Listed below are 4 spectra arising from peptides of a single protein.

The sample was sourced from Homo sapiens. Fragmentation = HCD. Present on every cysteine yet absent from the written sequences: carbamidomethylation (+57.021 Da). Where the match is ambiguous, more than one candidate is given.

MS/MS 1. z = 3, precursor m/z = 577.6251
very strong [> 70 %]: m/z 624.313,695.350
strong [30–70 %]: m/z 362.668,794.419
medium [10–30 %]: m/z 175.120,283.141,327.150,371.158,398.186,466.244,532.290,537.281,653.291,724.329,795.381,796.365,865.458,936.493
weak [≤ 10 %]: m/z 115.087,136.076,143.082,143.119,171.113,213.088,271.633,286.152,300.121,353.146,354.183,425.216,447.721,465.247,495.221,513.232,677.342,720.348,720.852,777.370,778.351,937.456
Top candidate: AAPDSAPGQAAVASAYQR, 99%
Peak annotations: y1 at 175.120 | y3 at 466.244 | y4 at 537.281 | y5 at 624.313 | y6 at 695.350 | y7 at 794.419 | y8 at 865.458 | y9 at 936.493 | b2 at 143.082 | b6 at 513.232 | y2-NH3 at 286.152 | y6-H2O at 677.342 | b6-H2O at 495.221 | a2 at 115.087 | internal AV-CO at 143.119 | internal AV at 171.113 | internal PD at 213.088 | internal PGQ at 283.141 | internal PDS at 300.121 | internal APDS at 371.158 | internal PGQAA at 425.216 | Imm-Y at 136.076

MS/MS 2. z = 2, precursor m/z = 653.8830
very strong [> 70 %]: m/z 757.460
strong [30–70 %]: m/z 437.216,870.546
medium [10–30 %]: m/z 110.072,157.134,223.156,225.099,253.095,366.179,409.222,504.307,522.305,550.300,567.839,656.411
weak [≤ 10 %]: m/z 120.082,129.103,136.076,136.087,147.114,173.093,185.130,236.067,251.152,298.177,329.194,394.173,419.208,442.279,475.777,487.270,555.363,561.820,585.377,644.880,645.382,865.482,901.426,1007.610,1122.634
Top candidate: ALDHITTLLRPG, 99%
Peak annotations: y2 at 173.093 | y3 at 329.194 | y4 at 442.279 | y5 at 555.363 | y6 at 656.411 | y7 at 757.460 | y8 at 870.546 | y9 at 1007.610 | y9++ at 504.307 | y10 at 1122.634 | y10++ at 561.820 | b2 at 185.130 | b4 at 437.216 | b5 at 550.300 | b8 at 865.482 | b10++ at 567.839 | b4-H2O at 419.208 | a2 at 157.134 | a4 at 409.222 | a5 at 522.305 | precursor-H2O++ at 644.880 | internal HI-CO at 223.156 | internal DH-CO at 225.099 | internal HI at 251.152 | internal DH at 253.095 | internal LDH at 366.179 | Imm-H at 110.072 | precursor-H2O++ M+1 at 645.382

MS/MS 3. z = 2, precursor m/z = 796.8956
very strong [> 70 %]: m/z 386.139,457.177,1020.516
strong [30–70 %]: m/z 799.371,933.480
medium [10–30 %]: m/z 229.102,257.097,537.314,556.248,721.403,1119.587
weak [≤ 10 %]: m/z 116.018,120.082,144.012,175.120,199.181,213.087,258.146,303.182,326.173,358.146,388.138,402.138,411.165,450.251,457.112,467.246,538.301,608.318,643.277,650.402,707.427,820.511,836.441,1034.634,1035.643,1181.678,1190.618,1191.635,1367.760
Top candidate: CLEAVSPDLASFQR, 99%
Peak annotations: y1 at 175.120 | y2 at 303.182 | y3 at 450.251 | y5 at 608.318 | y6 at 721.403 | y7 at 836.441 | y8 at 933.480 | y8++ at 467.246 | y9 at 1020.516 | y10 at 1119.587 | y11 at 1190.618 | internal AVS at 258.146 | internal PDL at 326.173 | Imm-F at 120.082

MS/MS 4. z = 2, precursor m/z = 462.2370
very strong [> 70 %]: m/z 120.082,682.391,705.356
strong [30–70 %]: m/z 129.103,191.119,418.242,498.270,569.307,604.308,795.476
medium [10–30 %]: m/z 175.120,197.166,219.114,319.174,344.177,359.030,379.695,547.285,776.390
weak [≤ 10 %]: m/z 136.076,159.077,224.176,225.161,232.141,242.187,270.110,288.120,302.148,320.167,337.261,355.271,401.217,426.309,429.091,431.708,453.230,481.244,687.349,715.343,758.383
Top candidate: FATGEVSGR, 99%
Peak annotations: y1 at 175.120 | y2 at 232.141 | y3 at 319.174 | y4 at 418.242 | y5 at 547.285 | y6 at 604.308 | y7 at 705.356 | y8 at 776.390 | b2 at 219.114 | y4-NH3 at 401.217 | y7-H2O at 687.349 | y7-H2O++ at 344.177 | y8-H2O at 758.383 | y8-H2O++ at 379.695 | b3-H2O at 302.148 | a2 at 191.119 | precursor-H2O++ at 453.230 | internal TG at 159.077 | internal TGE-H2O at 270.110 | internal TGE at 288.120 | Imm-F at 120.082

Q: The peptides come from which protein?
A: Phenylethanolamine N-methyltransferase (PNMT, P11086).

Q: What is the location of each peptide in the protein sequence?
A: AAPDSAPGQAAVASAYQR (12-29), FATGEVSGR (65-73), CLEAVSPDLASFQR (183-196), ALDHITTLLRPG (197-208).

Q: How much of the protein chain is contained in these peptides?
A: 19%, that is 53 of 282 residues.